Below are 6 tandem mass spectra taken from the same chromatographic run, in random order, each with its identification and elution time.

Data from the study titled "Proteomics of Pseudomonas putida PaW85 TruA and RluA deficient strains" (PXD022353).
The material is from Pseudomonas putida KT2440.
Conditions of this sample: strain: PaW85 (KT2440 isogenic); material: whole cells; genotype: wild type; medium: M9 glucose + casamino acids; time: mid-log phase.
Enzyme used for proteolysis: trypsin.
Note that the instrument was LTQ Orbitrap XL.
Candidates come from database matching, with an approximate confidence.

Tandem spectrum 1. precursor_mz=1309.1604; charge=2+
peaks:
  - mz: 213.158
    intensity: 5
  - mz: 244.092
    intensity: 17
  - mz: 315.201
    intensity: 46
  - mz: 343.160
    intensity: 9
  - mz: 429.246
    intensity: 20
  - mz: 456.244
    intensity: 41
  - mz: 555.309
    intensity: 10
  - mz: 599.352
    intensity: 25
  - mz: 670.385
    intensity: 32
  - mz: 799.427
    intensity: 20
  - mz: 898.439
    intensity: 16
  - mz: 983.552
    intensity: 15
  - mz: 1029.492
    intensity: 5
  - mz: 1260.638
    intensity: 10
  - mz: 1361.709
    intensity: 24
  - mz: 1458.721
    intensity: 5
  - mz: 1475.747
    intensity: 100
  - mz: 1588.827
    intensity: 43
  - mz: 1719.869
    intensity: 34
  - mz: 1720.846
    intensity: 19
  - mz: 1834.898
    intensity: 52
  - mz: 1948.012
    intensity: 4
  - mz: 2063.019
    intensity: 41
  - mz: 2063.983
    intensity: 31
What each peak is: y_3 +PAK at 315.20, y_4 +N at 429.25, y_6 +GL at 599.35, y_7 +A at 670.39, y_8 +E at 799.43, y_10 +AL at 983.55, y_12 +NY at 1260.64, y_13 +T at 1361.71, y_14 +N at 1475.75, y_15 +I at 1588.83, y_16 +M at 1719.87, y_17 +D at 1834.90, y_18 +L at 1948.01, y_19 +D at 2063.02, b_2 +VL at 213.16, b_4 +DQ at 456.24, b_5 +V at 555.31, b_8 +DLD at 898.44, b_9 +M at 1029.49, y_14-NH3 at 1458.72, int(DQ) at 244.09, int(DQV) at 343.16
Peptide matches:
#1 VLDQVDLDMINTNYALEAGLNPAK	0.99
tR = 217.9 min

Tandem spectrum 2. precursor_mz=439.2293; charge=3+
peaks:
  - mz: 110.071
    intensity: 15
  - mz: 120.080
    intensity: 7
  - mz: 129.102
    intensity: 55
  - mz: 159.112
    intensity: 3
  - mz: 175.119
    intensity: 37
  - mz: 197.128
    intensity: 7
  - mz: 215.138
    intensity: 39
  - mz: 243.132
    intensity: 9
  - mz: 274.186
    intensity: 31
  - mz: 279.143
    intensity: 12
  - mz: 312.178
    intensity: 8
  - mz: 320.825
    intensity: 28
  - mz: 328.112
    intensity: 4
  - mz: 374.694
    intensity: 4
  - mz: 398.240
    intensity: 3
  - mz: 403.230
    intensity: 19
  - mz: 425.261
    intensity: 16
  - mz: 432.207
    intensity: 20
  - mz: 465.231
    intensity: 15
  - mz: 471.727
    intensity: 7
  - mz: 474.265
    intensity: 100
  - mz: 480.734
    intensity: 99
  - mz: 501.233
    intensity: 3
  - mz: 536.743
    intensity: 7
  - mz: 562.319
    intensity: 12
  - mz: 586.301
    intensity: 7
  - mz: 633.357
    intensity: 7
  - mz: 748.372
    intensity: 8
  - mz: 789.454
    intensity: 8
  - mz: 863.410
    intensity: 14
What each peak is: y_1 +R at 175.12, y_2 +H at 312.18, y_3 +L at 425.26, y_4 +H at 562.32, y_5 +A at 633.36, y_6 +D at 748.37, y_6²⁺ at 374.69, y_7 +D at 863.41, y_7²⁺ at 432.21, y_8²⁺ +P at 480.73, y_8³⁺ at 320.83, b_2 +EL at 243.13, y_8-H2O²⁺ at 471.73, a_2 at 215.14, int(PDD) at 328.11, immonium H at 110.07
Peptide matches:
#1 ELIPDDAHLHR	0.99
tR = 81.5 min

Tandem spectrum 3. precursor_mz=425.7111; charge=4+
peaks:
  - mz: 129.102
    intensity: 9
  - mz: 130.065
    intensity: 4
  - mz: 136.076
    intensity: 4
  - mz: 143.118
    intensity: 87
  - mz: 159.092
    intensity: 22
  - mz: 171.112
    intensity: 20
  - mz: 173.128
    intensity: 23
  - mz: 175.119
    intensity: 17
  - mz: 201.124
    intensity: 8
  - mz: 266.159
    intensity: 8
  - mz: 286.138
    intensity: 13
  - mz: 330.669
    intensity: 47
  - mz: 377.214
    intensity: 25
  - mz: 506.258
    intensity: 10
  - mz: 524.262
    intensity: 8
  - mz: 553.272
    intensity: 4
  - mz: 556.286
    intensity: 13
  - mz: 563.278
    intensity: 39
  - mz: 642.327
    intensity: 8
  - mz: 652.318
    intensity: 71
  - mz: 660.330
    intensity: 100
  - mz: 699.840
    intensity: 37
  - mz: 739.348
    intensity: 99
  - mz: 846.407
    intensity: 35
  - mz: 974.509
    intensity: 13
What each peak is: y_1 +R at 175.12, y_3 +TT at 377.21, y_4 +E at 506.26, y_5 +G at 563.28, y_6 +P at 660.33, y_6²⁺ at 330.67, y_7 +W at 846.41, y_8 +K at 974.51, y_9²⁺ +H at 556.29, y_11²⁺ +AT at 642.33, y_12²⁺ +D at 699.84, int(GL-CO) at 143.12, int(GL) at 171.11, int(HK) at 266.16, int(GLD) at 286.14, immonium W at 159.09
Peptide matches:
#1 MGLDATHKWPGETTR	0.99
tR = 93.9 min

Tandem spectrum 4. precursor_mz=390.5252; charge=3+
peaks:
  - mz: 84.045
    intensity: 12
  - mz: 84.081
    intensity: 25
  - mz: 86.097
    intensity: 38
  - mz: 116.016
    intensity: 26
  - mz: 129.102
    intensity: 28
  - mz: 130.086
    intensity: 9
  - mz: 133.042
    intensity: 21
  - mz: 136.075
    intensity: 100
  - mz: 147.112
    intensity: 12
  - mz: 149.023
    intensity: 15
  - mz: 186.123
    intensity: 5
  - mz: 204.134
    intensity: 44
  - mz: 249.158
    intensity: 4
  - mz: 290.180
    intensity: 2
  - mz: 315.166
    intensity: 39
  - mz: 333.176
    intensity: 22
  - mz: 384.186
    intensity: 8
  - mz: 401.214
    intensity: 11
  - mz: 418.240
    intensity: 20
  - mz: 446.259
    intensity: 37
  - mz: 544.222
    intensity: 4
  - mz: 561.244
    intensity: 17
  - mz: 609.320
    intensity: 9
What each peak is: y_1 +K at 147.11, y_2 +G at 204.13, y_3 +E at 333.18, y_4 +I at 446.26, y_5 +Y at 609.32, b_2 +KG at 186.12, b_4 +SQ at 401.21, b_5 +C(cam) at 561.24, y_1-H2O at 129.10, y_1-NH3 at 130.09, y_3-H2O at 315.17, b_4-NH3 at 384.19, b_5-NH3 at 544.22, immonium E-H2O at 84.05, immonium K-NH3 at 84.08, immonium L/I at 86.10, immonium C(cam) at 133.04, immonium Y at 136.08
Peptide matches:
#1 KGSQC(cam)YIEGK	0.99
tR = 37.8 min

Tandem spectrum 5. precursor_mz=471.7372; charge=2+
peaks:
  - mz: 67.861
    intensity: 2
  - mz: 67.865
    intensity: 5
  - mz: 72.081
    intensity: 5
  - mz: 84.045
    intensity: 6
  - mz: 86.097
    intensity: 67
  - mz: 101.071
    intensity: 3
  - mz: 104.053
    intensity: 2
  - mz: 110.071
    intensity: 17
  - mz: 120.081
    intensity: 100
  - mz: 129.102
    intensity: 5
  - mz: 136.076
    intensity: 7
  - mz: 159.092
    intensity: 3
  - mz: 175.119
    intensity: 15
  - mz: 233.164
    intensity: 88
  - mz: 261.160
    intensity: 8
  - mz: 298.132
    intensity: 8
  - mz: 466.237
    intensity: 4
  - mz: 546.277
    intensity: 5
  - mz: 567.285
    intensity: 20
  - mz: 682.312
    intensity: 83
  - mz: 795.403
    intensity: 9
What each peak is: y_1 +R at 175.12, y_3 +YQ at 466.24, y_4 +T at 567.29, y_5 +D at 682.31, y_6 +I at 795.40, b_2 +FI at 261.16, a_2 at 233.16, immonium Q-NH3 at 84.05, immonium L/I at 86.10, immonium Q at 101.07, immonium F at 120.08, immonium Y at 136.08
Peptide matches:
#1 FIDTYQR	0.99
tR = 71.2 min

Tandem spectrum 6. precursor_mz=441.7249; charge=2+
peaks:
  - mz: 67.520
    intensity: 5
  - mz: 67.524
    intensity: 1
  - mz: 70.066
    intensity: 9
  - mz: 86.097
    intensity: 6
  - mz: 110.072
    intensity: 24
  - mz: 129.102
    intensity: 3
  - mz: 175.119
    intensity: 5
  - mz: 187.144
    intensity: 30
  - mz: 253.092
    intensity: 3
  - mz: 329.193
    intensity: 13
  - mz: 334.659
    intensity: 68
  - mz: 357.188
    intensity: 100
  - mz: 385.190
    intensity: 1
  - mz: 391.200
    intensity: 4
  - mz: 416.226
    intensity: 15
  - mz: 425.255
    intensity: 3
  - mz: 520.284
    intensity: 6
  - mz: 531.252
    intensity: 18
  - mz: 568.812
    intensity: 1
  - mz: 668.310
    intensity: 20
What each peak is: y_1 +R at 175.12, y_3 +GP at 329.19, y_4 +S at 416.23, y_5 +D at 531.25, y_6 +H at 668.31, y_6²⁺ at 334.66, y_7²⁺ +L at 391.20, a_2 at 187.14, int(HD) at 253.09, immonium P at 70.07, immonium L/I at 86.10, immonium H at 110.07
Peptide matches:
#1 TLHDSGPR	0.99
tR = 26.4 min